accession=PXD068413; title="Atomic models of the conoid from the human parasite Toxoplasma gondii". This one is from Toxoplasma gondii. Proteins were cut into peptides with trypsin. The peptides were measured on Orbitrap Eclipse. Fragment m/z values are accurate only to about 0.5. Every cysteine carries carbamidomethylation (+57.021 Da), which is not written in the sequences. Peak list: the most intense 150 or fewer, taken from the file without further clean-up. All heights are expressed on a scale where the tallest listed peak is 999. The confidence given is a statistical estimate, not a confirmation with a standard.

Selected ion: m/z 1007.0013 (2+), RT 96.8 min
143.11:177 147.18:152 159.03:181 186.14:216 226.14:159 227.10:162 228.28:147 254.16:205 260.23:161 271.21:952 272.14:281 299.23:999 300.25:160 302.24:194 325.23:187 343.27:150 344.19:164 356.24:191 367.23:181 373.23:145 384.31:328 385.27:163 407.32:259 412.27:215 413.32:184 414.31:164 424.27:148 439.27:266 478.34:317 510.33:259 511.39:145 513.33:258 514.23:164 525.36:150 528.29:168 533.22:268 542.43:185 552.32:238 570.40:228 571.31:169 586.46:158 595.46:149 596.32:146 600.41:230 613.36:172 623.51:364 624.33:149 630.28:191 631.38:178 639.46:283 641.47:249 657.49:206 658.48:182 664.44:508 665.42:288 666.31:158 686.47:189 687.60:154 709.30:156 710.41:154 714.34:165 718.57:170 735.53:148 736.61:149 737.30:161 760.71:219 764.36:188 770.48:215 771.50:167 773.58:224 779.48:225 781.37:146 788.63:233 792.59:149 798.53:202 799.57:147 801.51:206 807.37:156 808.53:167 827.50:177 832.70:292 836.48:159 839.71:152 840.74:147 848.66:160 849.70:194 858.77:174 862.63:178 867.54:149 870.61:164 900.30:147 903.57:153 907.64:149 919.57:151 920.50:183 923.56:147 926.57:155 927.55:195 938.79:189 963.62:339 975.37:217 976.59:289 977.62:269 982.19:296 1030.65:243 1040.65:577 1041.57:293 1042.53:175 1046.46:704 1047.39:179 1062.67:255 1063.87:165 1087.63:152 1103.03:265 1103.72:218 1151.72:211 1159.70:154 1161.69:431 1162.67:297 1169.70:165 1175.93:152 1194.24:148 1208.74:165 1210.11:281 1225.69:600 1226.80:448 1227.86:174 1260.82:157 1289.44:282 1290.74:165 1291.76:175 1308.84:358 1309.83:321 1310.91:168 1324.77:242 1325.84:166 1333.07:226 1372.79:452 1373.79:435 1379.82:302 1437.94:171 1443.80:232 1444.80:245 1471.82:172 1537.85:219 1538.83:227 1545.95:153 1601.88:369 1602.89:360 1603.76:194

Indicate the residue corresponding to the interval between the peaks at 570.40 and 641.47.
The gap equals 71.07 and corresponds to alanine (A), which has a residue mass of 71.04.

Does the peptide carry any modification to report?
Yes, namely oxidation on M18.

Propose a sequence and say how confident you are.
#1 AGGIIGTAFGQGGFDWAM[+15.9949]LK (99%)

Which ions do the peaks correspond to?
b4 at 299.23, y11 at 1225.69, y9 at 1040.65, y5 at 664.44, y12 at 1372.79, y11 13C at 1226.80, y12 13C at 1373.79, y15 at 1601.88, b8-H2O at 623.51, y15 13C at 1602.89, y4 at 478.34, y9 13C at 1041.57, y5 13C at 665.42, y3 at 407.32, b8 at 641.47, y13 13C at 1444.80, b12 at 1030.65, b9 at 788.63, y13 at 1443.80, b7 at 570.40, y6 at 779.48, b3 at 186.14, b9-H2O at 770.48, b5 at 412.27, y15²⁺ at 801.51, a7 at 542.43, b10-H2O at 827.50, y2 at 260.23, y7 at 926.57, y1 at 147.18, b13 at 1087.63, b8-H2O 13C at 624.33

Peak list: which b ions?
b3, b4, b5, b7, b8, b9, b12 and b13.

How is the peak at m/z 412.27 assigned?
The ion at m/z 412.27 is b5, corresponding to the first 5 residues (AGGII), charge 1+.

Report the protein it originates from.
NAD/NADP octopine/nopaline dehydrogenase, alpha-helical domain-containing protein (TGME49_290200, A0A125YGZ5), residues 119 to 138.

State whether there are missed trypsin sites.
Count: 0.